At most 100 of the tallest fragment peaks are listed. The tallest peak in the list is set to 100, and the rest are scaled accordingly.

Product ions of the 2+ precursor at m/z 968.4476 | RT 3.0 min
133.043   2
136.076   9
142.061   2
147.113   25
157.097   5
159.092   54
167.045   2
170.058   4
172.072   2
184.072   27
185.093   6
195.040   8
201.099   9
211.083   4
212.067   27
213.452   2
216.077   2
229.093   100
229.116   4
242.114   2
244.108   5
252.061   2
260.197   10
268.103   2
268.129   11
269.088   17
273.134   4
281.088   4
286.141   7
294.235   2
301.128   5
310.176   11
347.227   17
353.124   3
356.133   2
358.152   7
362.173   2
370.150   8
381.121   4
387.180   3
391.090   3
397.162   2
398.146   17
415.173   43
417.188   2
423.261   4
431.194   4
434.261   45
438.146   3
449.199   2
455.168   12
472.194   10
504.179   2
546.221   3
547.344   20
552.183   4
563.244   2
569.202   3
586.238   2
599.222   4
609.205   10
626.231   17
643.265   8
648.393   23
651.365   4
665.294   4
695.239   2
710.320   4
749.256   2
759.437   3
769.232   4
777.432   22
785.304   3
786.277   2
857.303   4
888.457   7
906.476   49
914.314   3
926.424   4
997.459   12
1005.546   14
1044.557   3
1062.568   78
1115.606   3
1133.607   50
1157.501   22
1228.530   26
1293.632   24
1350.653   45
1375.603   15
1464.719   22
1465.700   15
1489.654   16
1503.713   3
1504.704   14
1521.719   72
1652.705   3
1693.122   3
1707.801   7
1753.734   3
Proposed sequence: NNWGNGC[+57.0215]AGVEETLSSLK (confidence 99%)
Modified residues: carbamidomethylation on C7
Intensity explained: 71%
Backbone bonds with an ion: 16 of 17
Precursor neutral mass: 1934.881 Da
Stretches of unproven order: none
Matched peaks: {"229.093": "b2", "1062.568": "y10", "1521.719": "y15", "159.092": "immonium W", "1133.607": "y11", "906.476": "y8", "1350.653": "y13", "434.261": "y4", "415.173": "b3", "212.067": "b2-NH3", "147.113": "y1", "1293.632": "y12", "648.393": "y6", "777.432": "y7", "547.344": "y5", "626.231": "b6-NH3", "347.227": "y3", "398.146": "b3-NH3", "1504.704": "y15-NH3", "1005.546": "y9", "455.168": "b4-NH3", "260.197": "y2", "472.194": "b4", "201.099": "a2", "643.265": "b6", "1707.801": "y16", "358.152": "int(NWG)", "157.097": "int(GV)", "301.128": "int(NW)", "244.108": "int(WG)", "229.116": "int(VE)", "857.303": "b8-NH3", "211.083": "b2-H2O", "273.134": "int(NW-CO)", "1503.713": "y15-H2O", "387.180": "a3", "1115.606": "y11-H2O", "914.314": "b9-NH3", "1044.557": "y10-H2O", "586.238": "b5", "397.162": "b3-H2O", "172.072": "int(GN)", "133.043": "immonium C(cam)"}
Probably co-isolated: SPTYNFAC[+57.0215]AC[+57.0215]DDLLYK (2+, m/z 969.42): b2 185.093, b3 286.141, y2 310.176, y3 423.261, b5 563.244, y7 926.424, y8 997.459, y9 1157.501, y10 1228.530, y11 1375.603, y12 1489.654, y13 1652.705

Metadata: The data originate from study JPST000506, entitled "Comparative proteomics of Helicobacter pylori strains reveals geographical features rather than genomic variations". The sample: organism: Helicobacter pylori. Proteolytic enzyme: trypsin.